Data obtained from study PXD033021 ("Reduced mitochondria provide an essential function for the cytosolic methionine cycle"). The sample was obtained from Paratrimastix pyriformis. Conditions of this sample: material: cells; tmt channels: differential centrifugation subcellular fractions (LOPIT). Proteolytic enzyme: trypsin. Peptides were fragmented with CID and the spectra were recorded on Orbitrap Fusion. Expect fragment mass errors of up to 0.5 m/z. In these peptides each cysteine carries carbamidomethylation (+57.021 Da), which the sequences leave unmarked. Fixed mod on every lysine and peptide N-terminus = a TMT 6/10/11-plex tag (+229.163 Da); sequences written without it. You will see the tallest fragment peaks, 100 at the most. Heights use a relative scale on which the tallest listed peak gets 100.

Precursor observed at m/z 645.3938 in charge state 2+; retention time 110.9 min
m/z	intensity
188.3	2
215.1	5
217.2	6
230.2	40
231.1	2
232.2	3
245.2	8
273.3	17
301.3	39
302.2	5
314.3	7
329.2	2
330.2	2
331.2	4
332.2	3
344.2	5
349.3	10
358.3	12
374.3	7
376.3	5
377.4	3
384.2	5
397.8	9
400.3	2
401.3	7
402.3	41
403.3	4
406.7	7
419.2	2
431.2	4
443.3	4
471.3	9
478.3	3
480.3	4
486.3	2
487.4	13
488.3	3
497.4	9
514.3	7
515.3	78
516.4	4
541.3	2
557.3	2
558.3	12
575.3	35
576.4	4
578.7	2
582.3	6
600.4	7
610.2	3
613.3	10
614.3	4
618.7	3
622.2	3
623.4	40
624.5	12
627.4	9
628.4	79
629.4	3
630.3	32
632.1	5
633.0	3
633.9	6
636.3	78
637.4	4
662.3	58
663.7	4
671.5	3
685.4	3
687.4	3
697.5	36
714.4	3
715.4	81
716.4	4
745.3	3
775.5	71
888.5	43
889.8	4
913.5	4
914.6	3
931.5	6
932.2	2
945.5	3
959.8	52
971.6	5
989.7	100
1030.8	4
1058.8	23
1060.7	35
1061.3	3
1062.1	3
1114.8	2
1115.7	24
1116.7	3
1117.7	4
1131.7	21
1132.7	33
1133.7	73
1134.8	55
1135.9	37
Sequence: ATLISPFVGR (99%)
Mods: only the fixed ones; Calculated monoisotopic mass: 1288.7706 Da; Matched intensity: 55%; Protein: Transaldolase (PAPYR_925, A0ABQ8UW30); Protein positions: 663-672; Taxon: Paratrimastix pyriformis; Stretches of unproven order: none
Peaks accounted for: 215.1 -> y2-NH3; 232.2 -> y2; 273.3 -> a1; 301.3 -> b1; 314.3 -> y3-NH3; 331.2 -> y3; 374.3 -> a2; 384.2 -> b2-H2O; 402.3 -> b2; 403.3 -> b2 iso1; 478.3 -> y4; 487.4 -> a3; 497.4 -> b3-H2O; 515.3 -> b3; 516.4 -> b3 iso1; 558.3 -> y5-NH3; 575.3 -> y5; 576.4 -> y5 iso1; 600.4 -> a4; 628.4 -> b4; 629.4 -> b4 iso1; 636.3 -> precursor-H2O 2+; 662.3 -> y6; 687.4 -> a5; 715.4 -> b5; 716.4 -> b5 iso1; 775.5 -> y7; 888.5 -> y8; 971.6 -> y9-H2O; 989.7 -> y9; 1058.8 -> b8; 1115.7 -> b9; 1116.7 -> b9 iso1